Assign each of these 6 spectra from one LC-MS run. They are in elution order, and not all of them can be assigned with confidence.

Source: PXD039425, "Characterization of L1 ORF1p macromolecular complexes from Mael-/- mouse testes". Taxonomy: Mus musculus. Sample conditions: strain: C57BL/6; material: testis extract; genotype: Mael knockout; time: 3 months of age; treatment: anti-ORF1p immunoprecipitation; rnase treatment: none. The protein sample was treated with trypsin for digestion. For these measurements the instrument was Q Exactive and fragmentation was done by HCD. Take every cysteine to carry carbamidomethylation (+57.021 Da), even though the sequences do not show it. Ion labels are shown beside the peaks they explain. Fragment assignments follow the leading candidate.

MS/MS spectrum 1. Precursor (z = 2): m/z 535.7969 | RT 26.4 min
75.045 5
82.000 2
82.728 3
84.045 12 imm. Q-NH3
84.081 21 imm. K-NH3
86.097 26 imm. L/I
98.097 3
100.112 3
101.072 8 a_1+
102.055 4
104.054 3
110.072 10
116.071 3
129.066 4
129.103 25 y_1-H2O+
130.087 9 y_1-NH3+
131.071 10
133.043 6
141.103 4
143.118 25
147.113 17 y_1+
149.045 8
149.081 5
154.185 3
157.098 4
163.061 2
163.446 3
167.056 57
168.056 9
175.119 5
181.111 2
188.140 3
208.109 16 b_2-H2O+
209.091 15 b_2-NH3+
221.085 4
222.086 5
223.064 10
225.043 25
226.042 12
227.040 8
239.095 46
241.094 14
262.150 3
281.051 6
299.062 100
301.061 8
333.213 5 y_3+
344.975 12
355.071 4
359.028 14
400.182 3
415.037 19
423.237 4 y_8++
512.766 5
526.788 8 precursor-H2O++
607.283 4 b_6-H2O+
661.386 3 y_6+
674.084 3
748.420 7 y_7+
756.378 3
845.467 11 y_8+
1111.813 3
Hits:
#1 QPPSSQISVK - 0.99
Mods: none
Elemental formula: C46H79N13O16
Share of listed intensity explained: 28%
Bond coverage: 5 of 9
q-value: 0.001

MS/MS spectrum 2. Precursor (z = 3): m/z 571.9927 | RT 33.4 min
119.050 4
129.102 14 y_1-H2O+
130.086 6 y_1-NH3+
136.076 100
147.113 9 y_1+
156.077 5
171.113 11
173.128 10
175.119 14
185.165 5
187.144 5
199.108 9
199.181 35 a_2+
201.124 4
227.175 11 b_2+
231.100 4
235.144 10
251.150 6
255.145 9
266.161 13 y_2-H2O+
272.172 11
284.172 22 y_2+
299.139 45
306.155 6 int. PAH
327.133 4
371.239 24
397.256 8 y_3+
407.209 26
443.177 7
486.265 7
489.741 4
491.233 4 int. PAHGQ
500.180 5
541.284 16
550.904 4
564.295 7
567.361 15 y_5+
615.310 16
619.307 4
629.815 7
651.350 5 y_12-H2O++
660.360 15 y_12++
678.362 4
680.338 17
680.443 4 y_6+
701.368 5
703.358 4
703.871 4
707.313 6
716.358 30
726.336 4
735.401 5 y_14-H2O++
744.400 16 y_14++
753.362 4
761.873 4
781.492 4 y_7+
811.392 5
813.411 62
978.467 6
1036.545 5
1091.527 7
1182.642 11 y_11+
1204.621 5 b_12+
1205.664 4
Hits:
#1 ILPAHGQSETIGILHK - 0.99
Mods: none
Elemental formula: C77H128N22O22
Share of listed intensity explained: 28%
Bond coverage: 10 of 15
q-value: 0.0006

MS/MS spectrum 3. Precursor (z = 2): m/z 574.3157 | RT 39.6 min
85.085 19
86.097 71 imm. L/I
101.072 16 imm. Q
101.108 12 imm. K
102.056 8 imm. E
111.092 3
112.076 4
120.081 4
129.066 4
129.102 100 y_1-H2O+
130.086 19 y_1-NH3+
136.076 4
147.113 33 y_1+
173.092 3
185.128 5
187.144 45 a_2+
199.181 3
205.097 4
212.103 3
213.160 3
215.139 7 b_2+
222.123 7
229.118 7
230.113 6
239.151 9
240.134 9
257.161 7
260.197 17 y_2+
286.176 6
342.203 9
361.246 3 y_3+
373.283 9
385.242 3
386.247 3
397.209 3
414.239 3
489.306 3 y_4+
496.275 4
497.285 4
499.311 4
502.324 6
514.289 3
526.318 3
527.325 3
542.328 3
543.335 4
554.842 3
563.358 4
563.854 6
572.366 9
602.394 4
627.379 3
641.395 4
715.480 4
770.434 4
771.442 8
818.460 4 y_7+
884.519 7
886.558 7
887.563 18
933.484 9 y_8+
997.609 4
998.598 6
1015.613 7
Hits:
#1 TLDSLEQTIK - 0.99
Mods: none
Elemental formula: C49H86N12O19
Share of listed intensity explained: 56%
Bond coverage: 6 of 9
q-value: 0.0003

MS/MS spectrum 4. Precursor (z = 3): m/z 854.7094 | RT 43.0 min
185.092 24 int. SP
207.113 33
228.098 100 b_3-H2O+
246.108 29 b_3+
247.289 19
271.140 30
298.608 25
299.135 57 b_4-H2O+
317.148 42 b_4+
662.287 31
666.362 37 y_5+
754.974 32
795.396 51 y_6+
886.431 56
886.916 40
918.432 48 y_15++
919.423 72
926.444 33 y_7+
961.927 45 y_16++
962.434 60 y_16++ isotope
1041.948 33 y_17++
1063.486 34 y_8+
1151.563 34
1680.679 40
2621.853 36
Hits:
#1 SASAYCSPSLQAEM[Oxidation]HMEQSLYR - 0.90
Mods: oxidation on M14
Elemental formula: C106H164N30O38S3
Share of listed intensity explained: 57%
Bond coverage: 9 of 21
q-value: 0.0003

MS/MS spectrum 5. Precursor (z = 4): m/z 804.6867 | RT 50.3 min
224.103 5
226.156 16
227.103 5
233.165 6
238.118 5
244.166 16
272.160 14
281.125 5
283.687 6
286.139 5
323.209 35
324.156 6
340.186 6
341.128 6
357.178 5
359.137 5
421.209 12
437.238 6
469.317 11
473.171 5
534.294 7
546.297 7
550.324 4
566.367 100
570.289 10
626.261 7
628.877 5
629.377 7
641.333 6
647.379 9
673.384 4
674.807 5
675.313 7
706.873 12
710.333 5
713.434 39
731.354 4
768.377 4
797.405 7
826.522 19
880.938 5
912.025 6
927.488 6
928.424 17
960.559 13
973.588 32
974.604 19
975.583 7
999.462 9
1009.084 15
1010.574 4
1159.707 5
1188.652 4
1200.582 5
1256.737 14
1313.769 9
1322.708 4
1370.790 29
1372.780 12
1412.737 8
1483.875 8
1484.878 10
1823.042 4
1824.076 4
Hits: unidentified

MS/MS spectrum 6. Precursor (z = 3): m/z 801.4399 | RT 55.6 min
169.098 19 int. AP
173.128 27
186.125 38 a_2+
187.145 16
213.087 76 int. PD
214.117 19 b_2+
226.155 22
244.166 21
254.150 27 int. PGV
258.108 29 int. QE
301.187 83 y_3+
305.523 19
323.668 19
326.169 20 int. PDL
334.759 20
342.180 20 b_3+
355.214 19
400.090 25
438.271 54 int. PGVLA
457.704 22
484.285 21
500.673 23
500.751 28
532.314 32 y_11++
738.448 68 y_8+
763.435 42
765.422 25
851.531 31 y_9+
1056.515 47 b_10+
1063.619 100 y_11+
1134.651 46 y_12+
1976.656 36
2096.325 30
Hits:
#1 NVQEQSLEAGLVAPDLPGVLAPGK - 0.90
Mods: none
Elemental formula: C106H176N28O35
Share of listed intensity explained: 63%
Bond coverage: 8 of 23
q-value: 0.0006